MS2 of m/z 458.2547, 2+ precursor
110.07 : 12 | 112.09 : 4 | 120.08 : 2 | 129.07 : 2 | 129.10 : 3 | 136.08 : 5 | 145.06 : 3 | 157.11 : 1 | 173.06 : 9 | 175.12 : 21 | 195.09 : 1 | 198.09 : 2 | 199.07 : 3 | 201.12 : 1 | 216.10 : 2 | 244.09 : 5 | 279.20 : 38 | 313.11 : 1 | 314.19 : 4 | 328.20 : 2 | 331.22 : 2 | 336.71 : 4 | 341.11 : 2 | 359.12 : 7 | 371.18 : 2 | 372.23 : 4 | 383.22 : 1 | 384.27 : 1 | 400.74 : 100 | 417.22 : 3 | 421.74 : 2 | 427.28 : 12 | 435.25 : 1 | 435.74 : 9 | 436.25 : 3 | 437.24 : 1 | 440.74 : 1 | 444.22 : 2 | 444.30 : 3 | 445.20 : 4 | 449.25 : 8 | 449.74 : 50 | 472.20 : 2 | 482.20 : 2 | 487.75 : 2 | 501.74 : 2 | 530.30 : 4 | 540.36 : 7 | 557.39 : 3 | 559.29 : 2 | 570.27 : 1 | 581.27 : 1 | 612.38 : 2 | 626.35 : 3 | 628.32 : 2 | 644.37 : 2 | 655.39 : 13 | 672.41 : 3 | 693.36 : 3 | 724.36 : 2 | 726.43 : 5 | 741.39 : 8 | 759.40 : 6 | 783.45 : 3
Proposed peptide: N[+0.9840]GADIIRR - high
Precursor error: +1.6 ppm; Bonds covered: 7 of 7; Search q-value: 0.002; Protein: Large ribosomal subunit protein bL34 (rpmH, B2URJ7); Position in protein: 27-34; Species: Akkermansia muciniphila; Measured neutral mass: 914.495 Da
Peak annotations: 175.12 [y1]; 331.22 [y2]; 444.30 [y3]; 557.39 [y4]; 279.20 [y4^2]; 672.41 [y5]; 336.71 [y5^2]; 372.23 [y6^2]; 400.74 [y7^2]; 173.06 [b2]; 244.09 [b3]; 359.12 [b4]; 472.20 [b5]; 741.39 [b7]; 157.11 [y1-H2O]; 314.19 [y2-NH3]; 427.28 [y3-NH3]; 540.36 [y4-NH3]; 655.39 [y5-NH3]; 328.20 [y5-NH3^2]; 726.43 [y6-NH3]; 783.45 [y7-NH3]; 341.11 [b4-H2O]; 724.36 [b7-NH3]; 145.06 [a2]; 216.10 [a3]; 449.25 [p-H2O^2]; 449.74 [p-NH3^2]; 129.07 [int(GA)]; 112.09 [R-NH3 immonium]

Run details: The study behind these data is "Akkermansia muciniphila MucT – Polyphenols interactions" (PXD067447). Species sampled: Akkermansia muciniphila ATCC BAA-835. The sample: strain: MucT (ATCC BAA-835); material: cells; medium: basal medium; treatment: vehicle control; time: 12 h. Protein cleavage by trypsin. Run on Orbitrap Exploris 480, fragmented with HCD.